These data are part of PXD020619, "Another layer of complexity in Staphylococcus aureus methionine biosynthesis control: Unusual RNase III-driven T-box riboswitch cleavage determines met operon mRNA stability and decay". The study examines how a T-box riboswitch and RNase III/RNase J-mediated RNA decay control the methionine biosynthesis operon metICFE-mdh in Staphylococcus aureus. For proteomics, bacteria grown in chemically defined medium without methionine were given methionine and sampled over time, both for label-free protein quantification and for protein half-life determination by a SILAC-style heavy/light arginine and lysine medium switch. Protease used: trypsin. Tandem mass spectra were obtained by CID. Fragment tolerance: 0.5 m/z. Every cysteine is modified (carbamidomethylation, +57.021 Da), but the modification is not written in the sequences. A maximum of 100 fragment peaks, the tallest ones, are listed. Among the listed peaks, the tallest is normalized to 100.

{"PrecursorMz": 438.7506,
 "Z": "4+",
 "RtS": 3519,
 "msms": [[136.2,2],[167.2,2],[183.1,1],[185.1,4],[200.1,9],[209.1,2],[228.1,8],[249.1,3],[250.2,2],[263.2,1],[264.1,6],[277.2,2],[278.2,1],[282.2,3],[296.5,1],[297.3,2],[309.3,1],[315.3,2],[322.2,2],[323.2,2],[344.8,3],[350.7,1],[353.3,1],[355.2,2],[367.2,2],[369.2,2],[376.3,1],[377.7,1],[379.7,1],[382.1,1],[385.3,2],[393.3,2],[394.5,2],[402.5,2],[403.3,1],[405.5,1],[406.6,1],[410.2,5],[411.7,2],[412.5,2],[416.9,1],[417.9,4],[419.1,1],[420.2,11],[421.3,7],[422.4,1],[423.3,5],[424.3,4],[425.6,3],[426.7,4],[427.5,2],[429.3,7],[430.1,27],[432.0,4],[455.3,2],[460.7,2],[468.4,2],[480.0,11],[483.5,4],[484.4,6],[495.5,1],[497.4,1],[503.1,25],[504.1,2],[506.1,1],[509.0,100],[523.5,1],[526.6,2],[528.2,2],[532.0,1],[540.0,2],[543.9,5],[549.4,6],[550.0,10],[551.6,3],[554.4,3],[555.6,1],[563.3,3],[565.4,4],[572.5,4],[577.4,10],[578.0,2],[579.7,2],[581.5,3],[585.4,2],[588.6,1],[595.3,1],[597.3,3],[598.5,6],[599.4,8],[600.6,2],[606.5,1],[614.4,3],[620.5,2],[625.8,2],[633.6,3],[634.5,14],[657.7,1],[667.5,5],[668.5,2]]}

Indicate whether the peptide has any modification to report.
Yes, this peptide has a heavy SILAC label on R10 and a heavy SILAC label on R16.

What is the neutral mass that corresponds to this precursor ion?
That works out to 1750.973 Da: (m/z − 1.00728) × 4.

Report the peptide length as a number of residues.
16 residues.

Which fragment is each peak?
y1 at 185.1, y10^2 at 577.4, y11^2 at 634.5, y13^3 at 480.0, y14^3 at 509.0, b2 at 228.1, b6 at 599.4, y14-H2O^3 at 503.1, a2 at 200.1, b6 isotope at 600.6

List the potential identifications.
NLSGINGEIR[Label:13C(6)15N(4)]PGIVHR[Label:13C(6)15N(4)]
Match confidence: firm